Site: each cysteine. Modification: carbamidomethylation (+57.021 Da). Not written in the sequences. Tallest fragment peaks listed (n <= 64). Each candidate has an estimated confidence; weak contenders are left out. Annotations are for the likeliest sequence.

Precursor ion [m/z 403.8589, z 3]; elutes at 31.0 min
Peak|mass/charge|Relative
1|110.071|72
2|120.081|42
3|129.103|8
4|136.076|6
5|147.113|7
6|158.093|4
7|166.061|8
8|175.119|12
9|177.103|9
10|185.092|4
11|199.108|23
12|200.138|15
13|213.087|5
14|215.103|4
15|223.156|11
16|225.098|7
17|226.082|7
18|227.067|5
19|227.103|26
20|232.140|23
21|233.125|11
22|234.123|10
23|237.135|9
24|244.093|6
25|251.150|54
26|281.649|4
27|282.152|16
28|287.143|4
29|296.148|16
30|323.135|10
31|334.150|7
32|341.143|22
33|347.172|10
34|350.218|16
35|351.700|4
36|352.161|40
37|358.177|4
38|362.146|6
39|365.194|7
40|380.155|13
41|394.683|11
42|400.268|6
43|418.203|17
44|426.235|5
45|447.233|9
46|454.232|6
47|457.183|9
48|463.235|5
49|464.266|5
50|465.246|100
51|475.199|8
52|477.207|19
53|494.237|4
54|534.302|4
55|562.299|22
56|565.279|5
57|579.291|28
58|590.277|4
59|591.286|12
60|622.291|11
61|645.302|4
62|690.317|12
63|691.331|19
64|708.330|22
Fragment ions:
110.071 Imm-H
120.081 Imm-F
232.140 y2
418.203 y4
175.119 y1
622.291 y6
347.172 y3
457.183 b4-H2O
475.199 b4
225.098 b2
136.076 Imm-Y
244.093 int ADG
565.279 y5
645.302 b6
158.093 y1-NH3
Suggested sequence: HSYSLGFADGR
Confidence: firm, 99%
Not ruled out: -
Mods: none
Chemical formula: C53H76N16O17
Precursor error: -2.1 ppm
Explained intensity: 26%
Cleavages seen: 8 of 10
Observed mass: 1208.555 Da

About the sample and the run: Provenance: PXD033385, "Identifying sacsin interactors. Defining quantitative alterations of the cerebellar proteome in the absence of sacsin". The study covers Homo sapiens and Mus musculus. Recorded for this sample: strain: C57BL/6; material: cerebellum; genotype: wild type; extract: whole tissue lysate (8 M urea); method: Orbitrap Exploris 480. The proteins were cleaved with trypsin. Fragmentation was carried out by HCD.